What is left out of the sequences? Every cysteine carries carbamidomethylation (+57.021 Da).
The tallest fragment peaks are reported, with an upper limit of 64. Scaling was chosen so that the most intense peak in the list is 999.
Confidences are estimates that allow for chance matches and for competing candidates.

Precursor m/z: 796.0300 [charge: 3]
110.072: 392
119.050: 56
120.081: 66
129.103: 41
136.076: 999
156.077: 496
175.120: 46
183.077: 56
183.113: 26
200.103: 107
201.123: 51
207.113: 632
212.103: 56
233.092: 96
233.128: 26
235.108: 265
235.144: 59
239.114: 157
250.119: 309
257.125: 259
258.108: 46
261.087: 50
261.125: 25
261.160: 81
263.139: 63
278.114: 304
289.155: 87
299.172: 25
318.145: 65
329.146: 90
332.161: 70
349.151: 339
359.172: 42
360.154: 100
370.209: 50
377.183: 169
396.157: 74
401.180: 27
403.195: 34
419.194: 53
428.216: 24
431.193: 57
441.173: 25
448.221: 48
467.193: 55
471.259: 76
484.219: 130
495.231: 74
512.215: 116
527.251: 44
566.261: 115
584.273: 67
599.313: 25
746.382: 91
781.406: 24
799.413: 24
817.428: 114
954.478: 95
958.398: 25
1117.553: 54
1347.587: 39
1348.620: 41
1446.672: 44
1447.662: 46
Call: AYNYVAQEVDDYHAFQTLTH selected as M+1
Confidence: likely
Runners-up: AYNYVAQ(deam)EVDDYHAFQTLTH, long shot
The extra dalton could be deamidation or an isotope peak.
Protein match: UDP-glucose:glycoprotein glucosyltransferase 1 (UGGT1, Q9NYU2)
Species: Homo sapiens
Explained peaks (best match): 136.076: immonium Y | 207.113: a(2) | 156.077: y(1) | 110.072: immonium H | 349.151: b(3) | 250.119: internal YN-CO | 278.114: internal YN | 235.108: b(2) | 257.125: y(2) | 377.183: internal NYV | 239.114: y(2)-H2O | 484.219: a(4) | 512.215: b(4) | 817.428: y(7) | 200.103: internal AQ | 954.478: y(8) | 746.382: y(6) | 329.146: internal AQE | 471.259: y(4) | 120.081: immonium F | 263.139: internal YV | 235.144: internal YV-CO | 1117.553: y(9) | 370.209: y(3) | 448.221: internal NYVA | 258.108: internal QE | 1446.672: y(12) | 1347.587: y(11) | 599.313: y(5) | 299.172: internal VAQ | 428.216: internal VAQE | 799.413: y(7)-H2O

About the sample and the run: The sample was prepared from Homo sapiens. Fragmentation mode: HCD.